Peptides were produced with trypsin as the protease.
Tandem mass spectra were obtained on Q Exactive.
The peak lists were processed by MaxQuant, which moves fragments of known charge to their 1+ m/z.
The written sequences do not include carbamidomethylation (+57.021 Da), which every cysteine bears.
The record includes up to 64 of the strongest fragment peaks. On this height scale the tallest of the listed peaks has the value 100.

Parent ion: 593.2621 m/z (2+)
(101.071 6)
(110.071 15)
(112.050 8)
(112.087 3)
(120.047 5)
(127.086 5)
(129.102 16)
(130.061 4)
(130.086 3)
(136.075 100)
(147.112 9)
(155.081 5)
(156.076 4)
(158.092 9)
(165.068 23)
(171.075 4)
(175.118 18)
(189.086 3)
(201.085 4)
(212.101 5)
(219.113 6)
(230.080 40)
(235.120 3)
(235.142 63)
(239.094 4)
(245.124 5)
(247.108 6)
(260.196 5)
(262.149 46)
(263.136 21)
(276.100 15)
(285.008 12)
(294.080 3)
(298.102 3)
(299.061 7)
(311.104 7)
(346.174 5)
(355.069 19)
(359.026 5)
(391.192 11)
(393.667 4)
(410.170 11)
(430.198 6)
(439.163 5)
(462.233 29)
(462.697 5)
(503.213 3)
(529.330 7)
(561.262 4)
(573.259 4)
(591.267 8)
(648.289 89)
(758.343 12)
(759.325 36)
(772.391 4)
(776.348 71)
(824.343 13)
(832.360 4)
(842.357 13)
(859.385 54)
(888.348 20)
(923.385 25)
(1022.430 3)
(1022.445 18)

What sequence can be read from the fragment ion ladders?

The precursor's neutral mass is 1184.510 Da, given m/z 593.2621 and charge 2+.

We read the y series from the C-terminus, starting from water plus a proton (19.018):
y1 175.118: +156.100 = R
y2 262.149: +87.031 = S
y3 391.192: +129.043 = E
y4 462.233: +71.041 = A
y5 591.267: +129.034 = E
y6 648.289: +57.022 = G
y7 776.348: +128.059 = Q
y8 923.385: +147.037 = M(+15.99)
Spacing between the final y ion and MH+: 262.13 = perhaps V + Y (order unknown)

Reading the b ions from the N-terminus, with a proton (1.007) as the start:
b2 263.136: +262.129 = perhaps V + Y (order unknown)
b3 410.170: +147.034 = M(+15.99)

Partial sequence: (262.129 Da)M(ox)QGEAESR.

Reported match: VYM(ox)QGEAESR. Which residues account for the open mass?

Gap 262.129 -> VY (262.132)
Whole peptide: calculated 1184.513 Da, measured 1184.510.

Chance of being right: 99%
Labelled peaks:
- 136.075: imm. Y
- 648.289: y6
- 776.348: y7
- 235.142: a2
- 859.385: y8-CH4SO
- 262.149: y2
- 759.325: y7-NH3
- 462.233: y4
- 923.385: y8
- 263.136: b2
- 175.118: y1
- 1022.445: y9-CH4SO
- 276.100: M(ox)Q internal
- 758.343: y7-H2O
- 410.170: b3
- 391.192: y3
- 158.092: y1-NH3
- 591.267: y5
- 311.104: YM(ox) internal
- 101.071: imm. Q
- 245.124: b2-H2O
- 346.174: b3-CH4SO
- 439.163: YM(ox)Q internal
- 561.262: parent-CH4SO++
- 573.259: y5-H2O
- 201.085: EA internal
- 112.087: imm. R-NH3